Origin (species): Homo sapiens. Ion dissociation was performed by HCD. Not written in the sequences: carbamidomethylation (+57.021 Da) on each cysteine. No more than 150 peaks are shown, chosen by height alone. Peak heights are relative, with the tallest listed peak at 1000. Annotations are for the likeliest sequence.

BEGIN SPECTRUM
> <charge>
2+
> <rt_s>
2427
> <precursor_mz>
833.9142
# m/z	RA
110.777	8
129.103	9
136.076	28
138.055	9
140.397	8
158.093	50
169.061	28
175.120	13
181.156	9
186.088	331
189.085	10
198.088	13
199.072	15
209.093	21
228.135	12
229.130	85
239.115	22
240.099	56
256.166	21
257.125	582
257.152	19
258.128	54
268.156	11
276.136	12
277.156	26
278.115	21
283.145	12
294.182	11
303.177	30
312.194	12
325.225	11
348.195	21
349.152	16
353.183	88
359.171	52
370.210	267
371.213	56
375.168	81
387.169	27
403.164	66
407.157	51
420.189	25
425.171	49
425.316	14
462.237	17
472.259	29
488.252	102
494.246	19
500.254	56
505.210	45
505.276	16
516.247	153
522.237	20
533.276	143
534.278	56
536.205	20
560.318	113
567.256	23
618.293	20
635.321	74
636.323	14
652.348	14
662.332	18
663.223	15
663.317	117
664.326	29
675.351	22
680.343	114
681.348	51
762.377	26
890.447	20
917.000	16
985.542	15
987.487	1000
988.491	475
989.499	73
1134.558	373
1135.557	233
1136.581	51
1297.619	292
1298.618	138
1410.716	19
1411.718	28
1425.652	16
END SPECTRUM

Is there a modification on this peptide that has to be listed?
No.

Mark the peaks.
y1 +R 175.120, y3 +GA 303.177, y6 +SGL 560.318, y7 +D 675.351, y8 +S 762.377, y10 +PQ 987.487, y10(2+) 494.246, y11 +F 1134.558, y12 +Y 1297.619, y13 +L 1410.716, b2 +NA 186.088, b3 +A 257.125, b4 +L 370.210, b5 +Y 533.276, b6 +F 680.343, b2-NH3 169.061, b3-H2O 239.115, b3-NH3 240.099, b4-NH3 353.183, b5-NH3 516.247, b6-H2O 662.332, b6-NH3 663.317, a2 158.093, a3 229.130, a5 505.276, a6 652.348, int(GLG) 228.135, int(AAL) 256.166, int(LY) 277.156, int(ALY) 348.195, immonium Y 136.076, b3 13C 258.128, b4 13C 371.213, b5 13C 534.278, b6-NH3 13C 664.326, b6 13C 681.348, y10 13C 988.491, y10 13C2 989.499, y11 13C 1135.557, y12 13C 1298.618, y13 13C 1411.718

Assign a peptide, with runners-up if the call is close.
NAALYFPQSDSGLGAR - confident, 99%